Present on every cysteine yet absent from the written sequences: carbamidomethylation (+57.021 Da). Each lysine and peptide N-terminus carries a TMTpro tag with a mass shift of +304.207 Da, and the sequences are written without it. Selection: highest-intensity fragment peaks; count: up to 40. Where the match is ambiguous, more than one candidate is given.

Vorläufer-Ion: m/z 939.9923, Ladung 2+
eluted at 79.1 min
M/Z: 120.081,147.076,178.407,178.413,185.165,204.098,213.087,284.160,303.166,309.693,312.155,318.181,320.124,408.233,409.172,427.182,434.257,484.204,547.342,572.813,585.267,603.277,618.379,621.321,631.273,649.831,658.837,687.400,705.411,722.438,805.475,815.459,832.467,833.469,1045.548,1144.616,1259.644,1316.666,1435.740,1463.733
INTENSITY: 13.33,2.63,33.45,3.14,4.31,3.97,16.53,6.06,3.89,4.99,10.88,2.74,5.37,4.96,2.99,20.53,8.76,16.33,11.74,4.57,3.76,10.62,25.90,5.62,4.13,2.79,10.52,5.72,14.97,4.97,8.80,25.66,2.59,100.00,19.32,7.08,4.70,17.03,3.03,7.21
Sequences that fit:
1. ELASQPDVDGFLVGGA, high, 99%
Mods: only the fixed ones
Formula: C77[13C]7H132N18[15N]2O28
Theoretical neutral mass: 1877.9695 Da
Cleavages seen: 13 of 15
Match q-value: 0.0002
Species: Homo sapiens
Order not shown by the fragments: P6-D7, G15-A16
Ions assigned: imm. F 120.081, y2 147.076, y3 204.098, PD internal 213.087, y4 303.166, PDV internal 312.155, GFL internal 318.181, DGF internal 320.124, PDVD internal 427.182, b1 434.257, PDVDG internal 484.204, b2 547.342, b3 618.379, PDVDGF internal 631.273, b4-18 687.400, b4 705.411, a5 805.475, b5-18 815.459, b5 833.469, b7 1045.548, b8 1144.616, b9 1259.644, b10 1316.666, a11 1435.740, b11 1463.733

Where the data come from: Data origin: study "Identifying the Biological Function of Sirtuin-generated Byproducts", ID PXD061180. This one is from Homo sapiens. Sample conditions: strain: HCT116; material: cell lysate; extract: soluble fraction after 48-58 °C heat gradient; multiplexed treatments: water control, O-acetyl-ADP-ribose, ADP-ribose, nicotinamide, NAD, AMP (1 mM each). Proteolysis: trypsin. Spectra from Orbitrap Fusion Lumos, fragmentation method HCD.